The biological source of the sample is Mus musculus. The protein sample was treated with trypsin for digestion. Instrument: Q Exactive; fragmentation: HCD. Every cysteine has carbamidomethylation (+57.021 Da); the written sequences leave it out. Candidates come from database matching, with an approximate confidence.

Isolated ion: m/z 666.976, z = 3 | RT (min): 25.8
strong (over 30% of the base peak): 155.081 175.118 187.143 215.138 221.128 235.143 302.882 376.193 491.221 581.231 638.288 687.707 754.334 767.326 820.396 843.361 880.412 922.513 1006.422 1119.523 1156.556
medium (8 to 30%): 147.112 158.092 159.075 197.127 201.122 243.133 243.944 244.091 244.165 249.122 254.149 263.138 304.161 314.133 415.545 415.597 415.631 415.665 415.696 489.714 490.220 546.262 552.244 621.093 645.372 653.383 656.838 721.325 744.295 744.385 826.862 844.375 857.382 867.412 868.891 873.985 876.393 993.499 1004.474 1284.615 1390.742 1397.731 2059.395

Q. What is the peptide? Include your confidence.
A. YVDEAHQYILEFDGGSR
ID confidence: 99%
Runners-up: none found

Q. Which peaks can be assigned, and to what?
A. 175.118 y1, 376.193 y4, 491.221 y5, 638.288 y6, 767.326 y7, 880.412 y8, 993.499 y9, 1156.556 y10, 1284.615 y11, 868.891 y15^2, 263.138 b2, 843.361 b7, 1006.422 b8, 158.092 y1-NH3, 235.143 a2

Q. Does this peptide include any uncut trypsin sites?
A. No missed cleavages.

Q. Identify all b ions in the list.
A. b2, b7 and b8.